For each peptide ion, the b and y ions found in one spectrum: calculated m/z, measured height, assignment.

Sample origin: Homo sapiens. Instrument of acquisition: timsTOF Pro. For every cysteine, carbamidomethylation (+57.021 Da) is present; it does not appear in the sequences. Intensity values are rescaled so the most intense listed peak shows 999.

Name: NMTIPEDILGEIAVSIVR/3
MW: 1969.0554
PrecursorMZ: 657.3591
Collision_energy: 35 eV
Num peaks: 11
246.091 564 b2
347.138 585 b3
474.303 564 y4
573.372 264 y5
644.409 999 y6
755.927 657 y14(2+)
757.493 464 y7
801.345 78 b7
886.536 457 y8
943.557 300 y9
1213.577 514 b11

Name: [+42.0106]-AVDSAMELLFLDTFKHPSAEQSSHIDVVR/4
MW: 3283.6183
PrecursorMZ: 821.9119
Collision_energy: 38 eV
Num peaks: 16
415.182 560 b4
486.219 810 b5
617.260 818 b6
712.860 999 y13(2+)
738.426 456 y6
781.390 792 y14(2+)
845.437 534 y15(2+)
859.387 474 b8
912.490 629 y8
918.971 672 y16(2+)
969.495 336 y17(2+)
1083.551 672 y19(2+)
1157.085 500 y20(2+)
1213.627 749 y21(2+)
1334.690 103 y23(2+)
1424.713 594 y13

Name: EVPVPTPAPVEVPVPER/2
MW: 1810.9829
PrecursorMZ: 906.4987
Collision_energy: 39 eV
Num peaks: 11
326.171 942 b3
425.239 866 b4
597.336 599 y5
623.340 837 b6
696.404 695 y6
791.430 932 b8
987.551 86 b10
1021.568 666 y9
1116.594 428 b11
1189.658 999 y11
1387.758 380 y13

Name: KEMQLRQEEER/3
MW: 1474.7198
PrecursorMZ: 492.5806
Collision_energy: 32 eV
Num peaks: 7
304.162 675 y2
423.707 189 y6(2+)
562.247 747 y4
609.798 837 y9(2+)
674.320 999 y10(2+)
690.305 576 y5
914.488 648 b7

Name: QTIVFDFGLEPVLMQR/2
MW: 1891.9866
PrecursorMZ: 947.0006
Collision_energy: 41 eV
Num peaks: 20
303.178 624 y2
343.198 780 b3
434.218 843 y3
442.266 999 b4
547.302 695 y4
589.334 320 b5
646.370 414 y5
704.361 172 b6
743.423 968 y6
851.430 851 b7
872.466 500 y7
908.451 195 b8
985.550 351 y8
1021.535 624 b9
1042.571 523 y9
1150.578 601 b10
1189.640 180 y10
1304.667 406 y11
1451.735 726 y12
1550.804 421 y13

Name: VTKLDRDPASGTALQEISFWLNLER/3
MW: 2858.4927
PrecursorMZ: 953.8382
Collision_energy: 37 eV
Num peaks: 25
304.162 317 y2
531.289 505 y4
644.373 439 y5
656.846 353 b13(2+)
713.388 55 b14(2+)
713.430 55 b6
777.418 999 b15(2+)
828.457 341 b7
830.452 749 y6
841.939 505 b16(2+)
898.481 609 b17(2+)
932.484 560 y16(2+)
941.997 414 b18(2+)
977.520 317 y7
996.547 219 b9
1015.531 414 b19(2+)
1016.529 469 y18(2+)
1064.552 493 y8
1083.579 231 b10
1152.093 439 y20(2+)
1165.113 311 b21(2+)
1177.636 390 y9
1241.648 329 b12
1425.770 311 b14
1434.738 256 y11

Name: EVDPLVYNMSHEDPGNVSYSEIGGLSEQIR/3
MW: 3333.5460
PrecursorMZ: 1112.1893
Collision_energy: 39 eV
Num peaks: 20
416.262 787 y3
545.304 592 y4
554.282 645 b5
632.336 601 y5
719.862 840 y13(2+)
745.420 672 y6
802.442 345 y7
816.414 203 b7
859.463 804 y8
903.455 964 y17(2+)
948.925 610 b17(2+)
972.547 504 y9
1073.973 521 b19(2+)
1101.590 645 y10
1117.489 486 b20(2+)
1182.010 999 b21(2+)
1238.552 628 b22(2+)
1341.609 451 y24(2+)
1438.717 80 y13
1529.658 133 b13

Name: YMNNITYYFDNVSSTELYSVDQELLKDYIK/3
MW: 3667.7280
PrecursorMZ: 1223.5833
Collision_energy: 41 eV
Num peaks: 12
523.197 448 b4
575.329 947 y9(2+)
636.281 937 b5
900.392 468 b7
1022.528 999 y17(2+)
1066.044 864 y18(2+)
1210.524 416 b9
1303.647 583 y22(2+)
1385.179 905 y23(2+)
1466.711 468 y24(2+)
1517.234 895 y25(2+)
1538.662 572 b12

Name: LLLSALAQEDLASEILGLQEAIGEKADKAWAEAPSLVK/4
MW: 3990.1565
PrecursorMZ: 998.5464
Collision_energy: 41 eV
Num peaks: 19
227.175 616 b2
427.292 909 b4
498.329 789 b5
543.350 646 y5
611.413 473 b6
614.387 481 y6
682.450 421 b7
743.430 586 y7
810.508 526 b8
814.467 406 y8
942.515 999 y18(2+)
1000.546 75 y9
1071.583 383 y10
1127.608 924 y21(2+)
1156.118 706 y22(2+)
1212.660 623 y23(2+)
1333.724 75 y25(2+)
1377.240 631 y26(2+)
1567.858 68 b15

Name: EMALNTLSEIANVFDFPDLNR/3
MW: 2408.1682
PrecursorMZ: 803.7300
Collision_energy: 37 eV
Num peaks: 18
307.666 663 y5(2+)
332.127 999 b3
381.201 171 y6(2+)
402.246 421 y3
445.212 492 b4
614.326 935 y5
660.302 435 b6
761.394 528 y6
773.386 64 b7
860.418 649 b8
876.421 450 y7
989.461 606 b9
1023.489 407 y8
1039.531 749 y18(2+)
1122.558 378 y9
1236.601 314 y10
1287.625 435 b12
1307.638 500 y11